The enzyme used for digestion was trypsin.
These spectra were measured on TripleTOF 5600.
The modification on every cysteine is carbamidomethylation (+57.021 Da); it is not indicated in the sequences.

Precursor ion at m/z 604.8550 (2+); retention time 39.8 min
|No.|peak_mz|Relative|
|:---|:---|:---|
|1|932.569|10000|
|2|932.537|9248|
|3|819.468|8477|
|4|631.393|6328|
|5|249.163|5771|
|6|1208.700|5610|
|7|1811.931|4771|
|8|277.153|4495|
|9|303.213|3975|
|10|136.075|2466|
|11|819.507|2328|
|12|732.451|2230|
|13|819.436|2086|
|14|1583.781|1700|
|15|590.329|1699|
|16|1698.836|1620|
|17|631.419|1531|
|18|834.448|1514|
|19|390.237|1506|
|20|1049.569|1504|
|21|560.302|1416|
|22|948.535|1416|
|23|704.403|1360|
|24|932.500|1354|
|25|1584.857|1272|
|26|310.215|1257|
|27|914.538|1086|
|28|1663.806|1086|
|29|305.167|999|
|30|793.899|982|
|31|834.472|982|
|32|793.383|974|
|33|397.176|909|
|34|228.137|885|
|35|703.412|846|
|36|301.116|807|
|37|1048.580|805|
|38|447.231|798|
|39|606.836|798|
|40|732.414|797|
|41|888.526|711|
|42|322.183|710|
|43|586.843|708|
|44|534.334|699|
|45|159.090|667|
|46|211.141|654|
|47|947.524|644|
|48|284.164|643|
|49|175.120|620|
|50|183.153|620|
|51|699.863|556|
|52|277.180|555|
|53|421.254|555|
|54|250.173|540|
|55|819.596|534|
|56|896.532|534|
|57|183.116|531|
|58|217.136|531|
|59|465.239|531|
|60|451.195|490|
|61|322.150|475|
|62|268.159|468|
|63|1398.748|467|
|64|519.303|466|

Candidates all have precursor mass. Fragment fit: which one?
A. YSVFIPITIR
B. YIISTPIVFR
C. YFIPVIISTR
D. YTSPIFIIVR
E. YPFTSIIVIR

YIISTPIVFR, labeled B. Series b and y, matched ions: 1 for A, 10 for B, 1 for C, 1 for D and 1 for E.

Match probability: 99%
Fragment assignments:
136.075 → Y immonium
175.120 → y1
249.163 → a2
277.153 → b2
305.167 → y2-NH3
322.183 → y2
390.237 → b3
421.254 → y3
534.334 → y4
560.302 → b5-H2O
631.393 → y5
732.451 → y6
819.468 → y7
914.538 → y8-H2O
932.569 → y8
1208.700 → precursor